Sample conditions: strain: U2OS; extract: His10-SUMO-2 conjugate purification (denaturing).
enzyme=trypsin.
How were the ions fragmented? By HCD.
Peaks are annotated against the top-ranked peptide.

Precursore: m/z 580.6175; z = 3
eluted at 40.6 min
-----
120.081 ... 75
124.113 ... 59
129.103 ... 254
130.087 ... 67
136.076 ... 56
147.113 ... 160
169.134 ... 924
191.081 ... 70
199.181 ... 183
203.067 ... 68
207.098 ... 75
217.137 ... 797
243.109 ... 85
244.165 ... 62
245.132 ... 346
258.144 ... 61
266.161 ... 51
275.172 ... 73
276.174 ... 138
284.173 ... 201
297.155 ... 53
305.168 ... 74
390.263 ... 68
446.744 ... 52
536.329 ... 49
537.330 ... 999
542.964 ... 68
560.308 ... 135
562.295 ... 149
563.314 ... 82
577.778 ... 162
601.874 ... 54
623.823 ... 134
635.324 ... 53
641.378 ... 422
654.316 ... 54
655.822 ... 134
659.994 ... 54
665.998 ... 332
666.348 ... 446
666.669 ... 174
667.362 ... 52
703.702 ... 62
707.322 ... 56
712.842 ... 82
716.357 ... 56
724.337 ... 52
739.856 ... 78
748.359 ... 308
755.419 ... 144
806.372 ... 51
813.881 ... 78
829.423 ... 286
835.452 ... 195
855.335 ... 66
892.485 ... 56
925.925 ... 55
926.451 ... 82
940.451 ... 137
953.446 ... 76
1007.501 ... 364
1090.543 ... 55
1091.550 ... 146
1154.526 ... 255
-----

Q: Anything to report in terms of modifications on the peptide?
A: Yes, this peptide carries oxidation on M7.

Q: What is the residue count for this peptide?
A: Length: 16 residues.

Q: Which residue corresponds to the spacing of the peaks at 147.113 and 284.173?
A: Peak-to-peak difference 137.060; matches histidine (H), residue mass 137.059.

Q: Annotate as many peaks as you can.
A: {"Imm-F": 120.08, "y1-H2O+": 129.10, "y1-NH3+": 130.09, "y1+": 147.11, "a2+": 217.14, "internal ANG": 243.11, "b2+": 245.13, "y2-H2O+": 266.16, "y2+": 284.17, "y10++": 577.78, "y12-CH4SO++": 623.82, "y5+": 641.38, "y12++": 655.82, "y13++": 712.84, "y14-CH4SO++": 716.36, "y14++": 748.36, "y15++": 813.88, "y7+": 835.45, "y9+": 1007.50, "y10-CH4SO+": 1090.54}

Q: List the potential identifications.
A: {"LMANGVM(+15.99)GDGHPLFHK": "99%"}

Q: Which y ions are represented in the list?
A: y1, y2, y5, y7, y9, y10, y12, y13, y14 and y15.

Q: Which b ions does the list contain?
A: b2.

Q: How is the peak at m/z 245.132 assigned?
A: The ion b2+ accounts for m/z 245.132: the first 2 residues (LM), charge 1+.